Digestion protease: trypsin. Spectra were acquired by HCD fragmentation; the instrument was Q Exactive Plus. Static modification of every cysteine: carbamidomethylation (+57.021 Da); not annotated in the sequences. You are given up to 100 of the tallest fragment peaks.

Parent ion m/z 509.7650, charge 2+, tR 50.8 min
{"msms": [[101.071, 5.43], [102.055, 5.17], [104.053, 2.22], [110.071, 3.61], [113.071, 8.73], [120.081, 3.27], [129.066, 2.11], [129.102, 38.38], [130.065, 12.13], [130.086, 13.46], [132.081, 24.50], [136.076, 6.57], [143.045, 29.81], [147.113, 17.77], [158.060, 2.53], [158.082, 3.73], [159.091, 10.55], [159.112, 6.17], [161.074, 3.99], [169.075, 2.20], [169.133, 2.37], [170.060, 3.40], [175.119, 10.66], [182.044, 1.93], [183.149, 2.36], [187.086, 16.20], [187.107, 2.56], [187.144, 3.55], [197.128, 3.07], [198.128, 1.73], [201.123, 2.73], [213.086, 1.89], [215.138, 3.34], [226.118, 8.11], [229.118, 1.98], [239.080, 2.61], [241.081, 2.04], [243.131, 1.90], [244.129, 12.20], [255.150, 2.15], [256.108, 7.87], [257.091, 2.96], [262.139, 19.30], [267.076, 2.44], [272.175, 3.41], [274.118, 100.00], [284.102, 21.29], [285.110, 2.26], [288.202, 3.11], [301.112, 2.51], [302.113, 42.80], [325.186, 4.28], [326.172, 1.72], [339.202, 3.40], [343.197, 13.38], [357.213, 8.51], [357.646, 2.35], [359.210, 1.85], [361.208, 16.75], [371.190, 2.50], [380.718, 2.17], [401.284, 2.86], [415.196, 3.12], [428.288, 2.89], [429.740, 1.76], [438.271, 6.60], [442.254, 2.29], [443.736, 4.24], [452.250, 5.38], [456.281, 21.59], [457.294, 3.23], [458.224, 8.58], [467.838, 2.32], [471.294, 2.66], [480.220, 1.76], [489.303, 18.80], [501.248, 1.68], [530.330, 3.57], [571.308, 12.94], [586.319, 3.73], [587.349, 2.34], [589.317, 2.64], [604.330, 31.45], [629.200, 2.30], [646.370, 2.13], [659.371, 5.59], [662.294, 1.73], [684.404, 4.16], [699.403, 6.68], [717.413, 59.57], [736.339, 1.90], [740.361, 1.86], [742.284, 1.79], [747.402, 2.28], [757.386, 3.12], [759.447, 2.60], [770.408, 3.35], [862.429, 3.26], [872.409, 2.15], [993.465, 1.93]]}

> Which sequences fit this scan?
DWLDKVDK
Probability: 99%
Also possible: none close

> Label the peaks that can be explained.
{"a2+": 274.118, "y6+": 717.413, "b2+": 302.113, "y1-H2O+": 129.102, "y5+": 604.330, "internal LDKV": 456.281, "b2-H2O+": 284.102, "y2+": 262.139, "y4+": 489.303, "y1+": 147.113, "y3+": 361.208, "y1-NH3+": 130.086, "y3-H2O+": 343.197, "y2-H2O+": 244.129, "immonium W": 159.091, "internal DKVD": 458.224, "internal LDK": 357.213, "y6-H2O+": 699.403, "y7++": 452.250, "y7-NH3++": 443.736, "y5-H2O+": 586.319, "b6+": 757.386, "b3+": 415.196, "internal LD-CO": 201.123, "y4-H2O+": 471.294, "b7+": 872.409, "internal LD": 229.118, "b6-NH3+": 740.361, "y6++": 359.210, "p-NH3++": 501.248}

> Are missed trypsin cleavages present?
Yes; the enzyme missed 1, after K5.

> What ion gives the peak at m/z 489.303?
m/z 489.303 is y4+: the last 4 residues (KVDK), charge 1+.

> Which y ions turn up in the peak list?
y1, y2, y3, y4, y5, y6 and y7.

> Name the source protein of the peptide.
Spectrin beta chain, non-erythrocytic 2 (SPTBN2, O15020), residues 1331 to 1338.